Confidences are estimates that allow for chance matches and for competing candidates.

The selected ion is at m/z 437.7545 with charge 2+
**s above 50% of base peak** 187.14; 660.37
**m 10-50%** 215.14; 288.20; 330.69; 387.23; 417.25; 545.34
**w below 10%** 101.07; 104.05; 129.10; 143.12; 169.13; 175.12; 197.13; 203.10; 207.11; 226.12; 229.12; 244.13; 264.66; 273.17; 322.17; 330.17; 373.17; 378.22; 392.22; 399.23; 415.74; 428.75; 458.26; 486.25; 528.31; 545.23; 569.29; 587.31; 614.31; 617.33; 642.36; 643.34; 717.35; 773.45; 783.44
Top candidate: TLDKEIR (confident, 99%)
Modifications: none; Elemental formula: C37H67N11O13; Precursor error: +2.8 ppm; Share of listed intensity explained: 89%; From protein: Uncharacterized protein (Amuc_1230, B2URH0); Position in protein: 44-50; Taxon: Akkermansia muciniphila; Precursor neutral mass: 873.494 Da; Stretches of unproven order: none
Peak identities: y(1) = 175.12, a(2) = 187.14, b(2)-H2O = 197.13, b(2) = 215.14, LD internal = 229.12, DK internal = 244.13, y(4)-NH3^2+ = 264.66, y(4)^2+ = 273.17, y(2) = 288.20, y(5)-NH3^2+ = 322.17, b(3) = 330.17, y(5)^2+ = 330.69, DKE internal = 373.17, y(6)-H2O^2+ = 378.22, y(6)^2+ = 387.23, y(3)-H2O = 399.23, y(3) = 417.25, precursor-H2O^2+ = 428.75, b(4) = 458.26, LDKE internal = 486.25, y(4)-NH3 = 528.31, y(4) = 545.34, b(5)-H2O = 569.29, b(5) = 587.31, y(5)-H2O = 642.36, y(5)-NH3 = 643.34, y(5) = 660.37, y(6) = 773.45

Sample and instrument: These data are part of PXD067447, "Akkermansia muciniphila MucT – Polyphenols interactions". The analysed material came from Akkermansia muciniphila ATCC BAA-835. Protease: trypsin. Peptides were fragmented with HCD and the spectra were recorded on Orbitrap Exploris 480.